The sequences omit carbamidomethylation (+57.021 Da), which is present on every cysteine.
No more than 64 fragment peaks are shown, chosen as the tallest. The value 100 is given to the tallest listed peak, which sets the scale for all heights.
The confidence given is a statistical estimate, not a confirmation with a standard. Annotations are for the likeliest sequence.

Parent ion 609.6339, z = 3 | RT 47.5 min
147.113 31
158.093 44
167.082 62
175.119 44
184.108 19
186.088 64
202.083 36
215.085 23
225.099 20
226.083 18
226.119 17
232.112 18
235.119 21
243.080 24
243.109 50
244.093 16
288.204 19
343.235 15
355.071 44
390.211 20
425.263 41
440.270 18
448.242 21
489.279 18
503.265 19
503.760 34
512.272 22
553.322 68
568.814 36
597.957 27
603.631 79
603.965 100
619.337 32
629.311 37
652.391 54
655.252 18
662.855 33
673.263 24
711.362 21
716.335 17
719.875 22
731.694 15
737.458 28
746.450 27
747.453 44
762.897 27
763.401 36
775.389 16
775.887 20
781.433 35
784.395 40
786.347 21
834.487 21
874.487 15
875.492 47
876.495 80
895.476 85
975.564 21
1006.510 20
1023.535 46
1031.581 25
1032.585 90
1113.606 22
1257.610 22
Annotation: 158.093: y1-NH3+, 175.119: y1+, 202.083: int NS, 226.083: int EN-H2O, 232.112: a2+, 243.080: b2-NH3+, 243.109: int QN, 244.093: int EN, 288.204: y2+, 425.263: y3+, 448.242: y7++, 503.265: y8-H2O++, 503.760: y8-NH3++, 512.272: y8++, 553.322: y4+, 568.814: y9++, 603.631: precursor-H2O+++, 603.965: precursor-H2O+++ isotope, 619.337: y10++, 652.391: y5+, 662.855: y11++, 673.263: b6-H2O+, 711.362: y12-NH3++, 719.875: y12++, 775.389: y13-H2O++, 775.887: y13-NH3++, 781.433: y6+, 784.395: y13++, 786.347: b7-H2O+, 895.476: y7+, 1006.510: y8-NH3+, 1023.535: y8+
Peptide call: QMENSTLQNEVQHLR, probability 99%
Mods: none
Theoretical neutral mass: 1825.8741 Da
Matched intensity: 54%
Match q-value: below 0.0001
Neutral mass: 1825.880 Da

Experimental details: Derived from Cricetulus griseus. Sample details: strain: CHO-K1GS (non-antibody producing); material: cell pellet; medium: CD FortiCHO with 4 mM L-glutamine; treatment: cycloheximide before harvest; dose: 100 µg/ml for 5 min; time: 96 h (exponential phase). Digest: trypsin. The fragmentation method was HCD, and the measurements were made on Orbitrap Eclipse.